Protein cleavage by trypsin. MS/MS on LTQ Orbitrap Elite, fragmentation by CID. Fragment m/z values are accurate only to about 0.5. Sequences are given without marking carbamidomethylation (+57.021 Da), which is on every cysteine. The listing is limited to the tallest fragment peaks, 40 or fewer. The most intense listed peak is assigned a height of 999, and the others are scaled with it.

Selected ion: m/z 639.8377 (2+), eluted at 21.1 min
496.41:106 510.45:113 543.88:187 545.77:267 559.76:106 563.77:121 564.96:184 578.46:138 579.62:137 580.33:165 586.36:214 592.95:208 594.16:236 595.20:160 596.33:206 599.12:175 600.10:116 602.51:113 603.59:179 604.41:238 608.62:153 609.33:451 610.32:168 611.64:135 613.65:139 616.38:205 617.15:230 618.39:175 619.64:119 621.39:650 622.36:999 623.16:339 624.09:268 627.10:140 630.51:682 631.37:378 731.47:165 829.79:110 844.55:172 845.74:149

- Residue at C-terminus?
  K, lysine.

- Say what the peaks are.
    731.47 y6
  844.55 y7
  630.51 parent-H2O++

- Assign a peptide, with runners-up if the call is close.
  SAEFLNVEKNK
Conf.: 0.98

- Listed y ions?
  y6 and y7.